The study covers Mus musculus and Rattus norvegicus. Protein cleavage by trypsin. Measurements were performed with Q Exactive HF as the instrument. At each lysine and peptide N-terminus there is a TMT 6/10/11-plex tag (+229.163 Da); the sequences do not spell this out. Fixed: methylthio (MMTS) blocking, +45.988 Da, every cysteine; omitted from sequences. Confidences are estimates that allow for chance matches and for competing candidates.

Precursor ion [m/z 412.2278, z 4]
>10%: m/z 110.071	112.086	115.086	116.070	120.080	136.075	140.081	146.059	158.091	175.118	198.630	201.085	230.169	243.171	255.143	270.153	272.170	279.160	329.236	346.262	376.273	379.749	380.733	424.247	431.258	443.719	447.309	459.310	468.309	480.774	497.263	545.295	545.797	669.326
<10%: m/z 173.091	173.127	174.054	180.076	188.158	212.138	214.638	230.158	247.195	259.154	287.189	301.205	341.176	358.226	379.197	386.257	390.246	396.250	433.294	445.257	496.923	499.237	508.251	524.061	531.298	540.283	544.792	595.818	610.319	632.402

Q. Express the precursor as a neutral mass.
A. Neutral mass: 1644.882 Da; formula: (m/z − 1.00728) × 4.

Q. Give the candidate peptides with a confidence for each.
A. VRFQEAEERPR
P(correct): 99%

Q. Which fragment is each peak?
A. 112.086 (imm. R-NH3) | 120.080 (imm. F) | 158.091 (y1-NH3) | 173.091 (int. EA-CO) | 175.118 (y1) | 201.085 (int. EA) | 214.638 (y3++) | 230.169 (intact tag) | 243.171 (b2++) | 255.143 (y2-NH3) | 270.153 (y4-H2O++) | 272.170 (y2) | 279.160 (y4++) | 329.236 (b1) | 379.197 (y6++) | 380.733 (b4++) | 443.719 (y7++) | 445.257 (b5++) | 468.309 (b2-NH3) | 480.774 (b6++) | 499.237 (y8-NH3++) | 540.283 (y4-NH3) | 545.295 (b7++) | 545.797 (b7++ isotope) | 632.402 (b3) | 669.326 (y5-NH3)